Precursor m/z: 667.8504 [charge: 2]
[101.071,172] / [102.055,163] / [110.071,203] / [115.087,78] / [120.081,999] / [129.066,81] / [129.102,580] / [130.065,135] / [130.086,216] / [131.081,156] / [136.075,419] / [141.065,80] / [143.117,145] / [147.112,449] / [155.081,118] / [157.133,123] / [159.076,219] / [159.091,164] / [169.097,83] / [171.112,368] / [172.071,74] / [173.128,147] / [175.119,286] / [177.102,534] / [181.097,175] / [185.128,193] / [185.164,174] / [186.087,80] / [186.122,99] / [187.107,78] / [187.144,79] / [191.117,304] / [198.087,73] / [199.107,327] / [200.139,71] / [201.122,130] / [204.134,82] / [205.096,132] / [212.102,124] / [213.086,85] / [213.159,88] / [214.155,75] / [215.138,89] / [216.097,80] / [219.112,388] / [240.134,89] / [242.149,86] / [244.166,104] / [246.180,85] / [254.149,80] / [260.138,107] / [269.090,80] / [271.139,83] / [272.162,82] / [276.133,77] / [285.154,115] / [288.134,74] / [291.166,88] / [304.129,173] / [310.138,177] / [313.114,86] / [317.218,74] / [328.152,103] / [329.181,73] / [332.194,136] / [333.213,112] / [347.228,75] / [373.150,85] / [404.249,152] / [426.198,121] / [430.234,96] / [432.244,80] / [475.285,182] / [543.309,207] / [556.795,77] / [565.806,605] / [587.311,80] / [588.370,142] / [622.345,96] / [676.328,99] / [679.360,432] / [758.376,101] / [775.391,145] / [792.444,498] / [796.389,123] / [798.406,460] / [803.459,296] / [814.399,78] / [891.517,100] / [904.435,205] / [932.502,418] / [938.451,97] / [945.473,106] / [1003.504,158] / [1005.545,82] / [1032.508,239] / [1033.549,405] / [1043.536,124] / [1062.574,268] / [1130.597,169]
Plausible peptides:
#1 AFIVEVD(cam)NVGSK (prob. 0.70)
Observed mass: 1333.686 Da
Interpreted peaks: 147.112 = y1, 291.166 = y3, 676.328 = y6, 775.391 = y7, 904.435 = y8, 1003.504 = y9, 219.112 = b2, 332.194 = b3, 945.473 = b8, 129.102 = y1-H2O, 130.086 = y1-NH3, 191.117 = a2, 102.055 = immonium E, 120.081 = immonium F

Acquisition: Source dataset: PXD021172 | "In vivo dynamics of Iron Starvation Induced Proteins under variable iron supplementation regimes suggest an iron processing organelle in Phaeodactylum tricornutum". Organism of origin: Phaeodactylum tricornutum. The sample: material: cells. Cleavage enzyme: trypsin. Tandem mass spectra were obtained on Q Exactive Plus.